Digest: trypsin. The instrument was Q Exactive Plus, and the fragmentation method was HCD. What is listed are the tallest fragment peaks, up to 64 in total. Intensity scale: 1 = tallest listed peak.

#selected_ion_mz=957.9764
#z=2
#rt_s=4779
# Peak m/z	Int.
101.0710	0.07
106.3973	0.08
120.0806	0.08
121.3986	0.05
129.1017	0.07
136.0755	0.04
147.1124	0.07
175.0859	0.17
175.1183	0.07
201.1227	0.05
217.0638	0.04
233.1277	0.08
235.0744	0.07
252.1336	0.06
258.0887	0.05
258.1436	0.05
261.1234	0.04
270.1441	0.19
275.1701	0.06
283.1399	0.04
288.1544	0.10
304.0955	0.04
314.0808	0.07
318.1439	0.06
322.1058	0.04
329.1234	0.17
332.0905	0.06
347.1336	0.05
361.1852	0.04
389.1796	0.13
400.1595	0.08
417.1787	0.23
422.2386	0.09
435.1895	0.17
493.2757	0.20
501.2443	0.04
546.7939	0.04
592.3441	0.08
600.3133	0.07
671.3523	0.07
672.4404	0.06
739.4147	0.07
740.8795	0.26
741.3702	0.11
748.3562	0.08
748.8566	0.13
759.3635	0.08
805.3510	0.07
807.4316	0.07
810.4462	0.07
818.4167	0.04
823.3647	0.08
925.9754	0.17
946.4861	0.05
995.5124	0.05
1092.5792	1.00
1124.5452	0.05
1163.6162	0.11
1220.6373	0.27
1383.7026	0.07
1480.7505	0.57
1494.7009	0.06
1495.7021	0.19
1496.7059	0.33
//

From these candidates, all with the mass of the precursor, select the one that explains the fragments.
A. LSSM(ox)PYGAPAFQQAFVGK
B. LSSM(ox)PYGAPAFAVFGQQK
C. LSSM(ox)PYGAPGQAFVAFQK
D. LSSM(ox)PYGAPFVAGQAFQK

C. Matching the b and y ions to the spectrum gives 13 for A, 14 for B, 18 for C and 16 for D.

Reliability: 0.99
Fragment ions:
101.07 → imm(Q)
120.08 → imm(F)
129.10 → y(1)-H2O
136.08 → imm(Y)
147.11 → y(1)
201.12 → b(2)
217.06 → int SM(ox)-H2O
233.13 → int PY-CO
235.07 → int SM(ox)
258.14 → y(2)-NH3
261.12 → int PY
270.14 → b(3)-H2O
275.17 → y(2)
283.14 → int PGQ
288.15 → b(3)
304.10 → int SSM(ox)-H2O
318.14 → int PYG
322.11 → int SSM(ox)
389.18 → int PYGA
417.18 → b(4)-H2O
422.24 → y(3)
435.19 → b(4)
493.28 → y(4)
501.24 → int PGQAF
546.79 → y(10)++
592.34 → y(5)
600.31 → int PGQAFV
739.41 → y(6)
740.88 → y(14)++
759.36 → b(8)-CH4SO
805.35 → b(8)-H2O
810.45 → y(7)
823.36 → b(8)
925.98 → precursor-CH4SO++
1092.58 → y(10)
1163.62 → y(11)
1220.64 → y(12)
1383.70 → y(13)
1480.75 → y(14)